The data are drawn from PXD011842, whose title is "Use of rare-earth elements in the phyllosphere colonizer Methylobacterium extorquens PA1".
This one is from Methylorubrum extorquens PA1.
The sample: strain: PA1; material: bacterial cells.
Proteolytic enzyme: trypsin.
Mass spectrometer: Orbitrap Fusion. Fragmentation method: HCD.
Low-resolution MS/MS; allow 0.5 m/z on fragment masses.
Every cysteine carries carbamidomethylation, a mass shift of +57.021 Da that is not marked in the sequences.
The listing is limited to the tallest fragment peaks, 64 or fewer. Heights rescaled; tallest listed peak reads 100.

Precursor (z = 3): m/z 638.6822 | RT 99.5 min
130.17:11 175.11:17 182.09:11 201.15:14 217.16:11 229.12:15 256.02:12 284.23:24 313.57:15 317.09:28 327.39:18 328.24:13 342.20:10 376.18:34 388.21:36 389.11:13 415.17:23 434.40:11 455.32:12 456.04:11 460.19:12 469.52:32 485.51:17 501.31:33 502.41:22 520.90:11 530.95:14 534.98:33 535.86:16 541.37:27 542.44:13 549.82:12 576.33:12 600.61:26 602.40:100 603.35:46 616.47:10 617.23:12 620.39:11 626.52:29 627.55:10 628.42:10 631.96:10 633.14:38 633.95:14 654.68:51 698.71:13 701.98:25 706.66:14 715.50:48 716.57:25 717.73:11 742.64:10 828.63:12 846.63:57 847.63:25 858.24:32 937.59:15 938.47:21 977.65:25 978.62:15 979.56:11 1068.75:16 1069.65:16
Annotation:
y1 +R	175.11
y3 +AA	317.09
y4 +A	388.21
y5 +L	501.31
y6 +T	602.40
y7 +L	715.50
y8 +M	846.63
y9 +M	977.65
b5	541.37
b7++ +LP	376.18
b8 +W	937.59
b8++	469.52
b9 +M	1068.75
b9++	534.98
b10++ +M	600.61
precursor-H2O+++	633.14
y4 13C	389.11
b5 13C	542.44
y6 13C	603.35
y7 13C	716.57
y8 13C	847.63
y9 13C	978.62
Putative peptide: GRVPMLPWMMLTLAAAR
Confidence: 99%
Calculated mass: 1913.0202 Da | Bond coverage: 10 of 16 | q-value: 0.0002 | Species: Methylorubrum extorquens